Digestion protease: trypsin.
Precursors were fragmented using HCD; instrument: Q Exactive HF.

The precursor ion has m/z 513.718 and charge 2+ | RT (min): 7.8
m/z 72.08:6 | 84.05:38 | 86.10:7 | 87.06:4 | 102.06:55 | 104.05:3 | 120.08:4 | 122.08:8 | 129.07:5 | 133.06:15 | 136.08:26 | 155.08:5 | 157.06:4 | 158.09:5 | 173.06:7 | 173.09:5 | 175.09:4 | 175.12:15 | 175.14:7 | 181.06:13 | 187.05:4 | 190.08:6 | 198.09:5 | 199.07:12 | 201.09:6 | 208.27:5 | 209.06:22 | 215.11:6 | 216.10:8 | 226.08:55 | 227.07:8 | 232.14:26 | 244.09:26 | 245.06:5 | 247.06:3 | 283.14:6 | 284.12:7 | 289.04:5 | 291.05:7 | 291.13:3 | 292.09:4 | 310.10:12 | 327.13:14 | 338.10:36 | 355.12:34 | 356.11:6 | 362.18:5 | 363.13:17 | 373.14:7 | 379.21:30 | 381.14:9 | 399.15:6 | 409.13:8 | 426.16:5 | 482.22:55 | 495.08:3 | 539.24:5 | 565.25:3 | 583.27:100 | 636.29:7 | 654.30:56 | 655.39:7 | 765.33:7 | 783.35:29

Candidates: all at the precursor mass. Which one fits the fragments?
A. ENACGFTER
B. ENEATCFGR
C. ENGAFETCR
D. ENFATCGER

Answer: B, ENEATCFGR. b and y ions matched to peaks: 3 for A, 9 for B, 3 for C and 3 for D.

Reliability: 0.99
Peak labels: immonium E-H2O at 84.05, immonium N at 87.06, a1 at 102.06, immonium F at 120.08, int(AT-H2O) at 155.08, y1-NH3 at 158.09, int(AT) at 173.09, y1 at 175.12, int(EA) at 201.09, y2-NH3 at 215.11, a2 at 216.10, b2-H2O at 226.08, b2-NH3 at 227.07, y2 at 232.14, b2 at 244.09, b3-H2O at 355.12, b3-NH3 at 356.11, y3-NH3 at 362.18, b3 at 373.14, y3 at 379.21, b4-H2O at 426.16, y4 at 482.22, y5-H2O at 565.25, y5 at 583.27, y6-H2O at 636.29, y6 at 654.30, y7-H2O at 765.33, y7 at 783.35